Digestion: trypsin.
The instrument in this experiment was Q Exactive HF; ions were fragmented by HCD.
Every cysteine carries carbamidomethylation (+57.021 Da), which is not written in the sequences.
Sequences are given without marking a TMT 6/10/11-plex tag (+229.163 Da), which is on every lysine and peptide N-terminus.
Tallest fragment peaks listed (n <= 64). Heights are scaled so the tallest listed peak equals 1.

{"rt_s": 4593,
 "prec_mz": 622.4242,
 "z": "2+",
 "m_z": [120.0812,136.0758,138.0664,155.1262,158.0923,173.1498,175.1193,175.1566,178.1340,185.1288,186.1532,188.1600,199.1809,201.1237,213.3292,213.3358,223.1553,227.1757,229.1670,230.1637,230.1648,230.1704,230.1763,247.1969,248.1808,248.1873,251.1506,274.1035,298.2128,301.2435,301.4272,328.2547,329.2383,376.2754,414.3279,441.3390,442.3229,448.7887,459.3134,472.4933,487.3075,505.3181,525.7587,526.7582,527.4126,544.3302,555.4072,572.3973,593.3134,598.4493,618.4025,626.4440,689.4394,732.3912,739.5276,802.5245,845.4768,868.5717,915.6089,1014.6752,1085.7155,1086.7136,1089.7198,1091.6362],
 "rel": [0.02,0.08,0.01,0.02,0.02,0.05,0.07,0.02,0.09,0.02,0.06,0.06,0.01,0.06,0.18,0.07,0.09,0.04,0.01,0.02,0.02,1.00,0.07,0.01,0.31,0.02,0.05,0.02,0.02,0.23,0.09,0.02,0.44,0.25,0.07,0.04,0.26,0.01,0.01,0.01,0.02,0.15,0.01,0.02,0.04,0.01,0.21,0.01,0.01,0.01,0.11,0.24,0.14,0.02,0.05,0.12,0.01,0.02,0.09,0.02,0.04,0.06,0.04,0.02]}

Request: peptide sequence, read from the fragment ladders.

The precursor has m/z 622.4242 and charge 2+, which gives a neutral mass of 1242.834 Da.

y series from the C-terminal end, starting value H2O + H+ (19.018):
y1 376.2754: +357.2576 = K(+229.16)
y2 505.3181: +129.0427 = E
y3 618.4025: +113.0844 = L/I
y4 689.4394: +71.0369 = A
y5 802.5245: +113.0851 = L/I
y6 915.6089: +113.0844 = L/I
Subtract the last y ion from the whole peptide (MH+): 328.23 = V with the terminal +229.16

Stepping through the b ions from the N-terminus, beginning from a proton (1.007):
b1 329.2383: +328.2310 = V with the terminal +229.16
b2 442.3229: +113.0846 = L/I
b3 555.4072: +113.0843 = L/I
b4 626.4440: +71.0368 = A
b5 739.5276: +113.0836 = L/I
b6 868.5717: +129.0441 = E
The whole peptide (MH+ - H2O) lies 357.26 above the last b ion, matching K(+229.16)

The match is the peptide VILALEK. Its calculated mass is 1242.832 Da. The masses do not tell L from I, so that choice is not read from the ladders.

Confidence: 99%
Explained peaks: 376.2754 (y1), 505.3181 (y2), 618.4025 (y3), 689.4394 (y4), 802.5245 (y5), 915.6089 (y6), 329.2383 (b1), 442.3229 (b2), 555.4072 (b3), 626.4440 (b4), 739.5276 (b5), 868.5717 (b6), 487.3075 (y2-H2O), 301.2435 (a1), 414.3279 (a2), 527.4126 (a3), 598.4493 (a4), 185.1288 (internal-LA), 199.1809 (internal-IL-CO), 227.1757 (internal-IL), 298.2128 (internal-ILA), 230.1704 (intact tag)